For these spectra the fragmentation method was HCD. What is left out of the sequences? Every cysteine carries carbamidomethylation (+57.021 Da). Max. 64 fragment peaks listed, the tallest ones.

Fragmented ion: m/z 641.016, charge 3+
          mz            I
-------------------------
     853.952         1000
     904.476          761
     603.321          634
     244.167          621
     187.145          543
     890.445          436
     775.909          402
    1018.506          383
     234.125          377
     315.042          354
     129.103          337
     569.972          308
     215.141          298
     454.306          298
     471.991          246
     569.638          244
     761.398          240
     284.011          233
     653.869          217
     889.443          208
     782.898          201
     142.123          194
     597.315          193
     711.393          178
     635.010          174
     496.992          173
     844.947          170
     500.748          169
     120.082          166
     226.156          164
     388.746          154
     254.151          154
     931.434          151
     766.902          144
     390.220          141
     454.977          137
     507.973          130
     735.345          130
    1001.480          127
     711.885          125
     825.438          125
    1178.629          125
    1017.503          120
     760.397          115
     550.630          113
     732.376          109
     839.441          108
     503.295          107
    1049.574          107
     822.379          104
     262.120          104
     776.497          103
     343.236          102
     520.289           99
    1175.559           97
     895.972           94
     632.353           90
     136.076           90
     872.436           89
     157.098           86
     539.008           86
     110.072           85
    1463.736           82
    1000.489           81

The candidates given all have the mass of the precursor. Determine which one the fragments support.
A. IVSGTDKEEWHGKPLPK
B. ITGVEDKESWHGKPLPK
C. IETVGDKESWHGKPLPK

B: ITGVEDKESWHGKPLPK. b and y ions matched: 8 for A, 14 for B and 11 for C.

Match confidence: 99%
Assigned peaks: 853.952 [y15²⁺], 904.476 [y16²⁺], 603.321 [y16³⁺], 244.167 [y2], 187.145 [a2], 775.909 [y13²⁺], 129.103 [y1-H2O], 569.972 [y15³⁺+i], 215.141 [b2], 454.306 [y4], 569.638 [y15³⁺], 653.869 [y11²⁺], 782.898 [b14²⁺], 711.393 [y12²⁺], 635.010 [p-H2O³⁺], 844.947 [y15-H2O²⁺], 226.156 [y2-H2O], 388.746 [y7²⁺], 254.151 [b3-H2O], 766.902 [y13-H2O²⁺], 825.438 [y14²⁺], 1178.629 [y10], 550.630 [y14³⁺], 839.441 [b15²⁺], 895.972 [y16-NH3²⁺], 872.436 [b8], 157.098 [internal GV], 110.072 [imm(H)]